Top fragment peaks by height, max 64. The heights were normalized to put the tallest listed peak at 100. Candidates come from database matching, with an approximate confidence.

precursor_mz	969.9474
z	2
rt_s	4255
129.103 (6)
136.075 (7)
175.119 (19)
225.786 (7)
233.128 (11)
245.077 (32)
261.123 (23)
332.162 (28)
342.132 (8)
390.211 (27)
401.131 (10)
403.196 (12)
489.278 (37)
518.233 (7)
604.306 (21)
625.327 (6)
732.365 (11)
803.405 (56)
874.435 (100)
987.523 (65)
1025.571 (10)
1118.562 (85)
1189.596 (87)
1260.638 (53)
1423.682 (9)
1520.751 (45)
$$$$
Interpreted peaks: y1 +R 175.119, y3 +SQ 390.211, y4 +V 489.278, y5 +D 604.306, y6 +Q 732.365, y7 +A 803.405, y8 +A 874.435, y9 +L 987.523, y10 +M 1118.562, y11 +A 1189.596, y12 +A 1260.638, y14 +PY 1520.751, b2 +DE 245.077, b4-H2O 401.131, int PY-CO 233.128, int PY 261.123, int PYA 332.162, int PYAA 403.196, Imm-Y 136.075
ID: DESSPYAAMLAAQDVSQR
Match probability: 0.99
Also possible: none
Molecular formula: C80H127N23O31S
Share of listed intensity explained: 93%
Precursor neutral mass: 1937.880 Da

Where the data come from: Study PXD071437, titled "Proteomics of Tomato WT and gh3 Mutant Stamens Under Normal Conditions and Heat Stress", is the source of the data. Material from Solanum lycopersicum was analysed. The sample: strain: Micro-Tom; material: stamens from 10 mm floral buds. Digestion enzyme: trypsin. MS instrument: Q Exactive.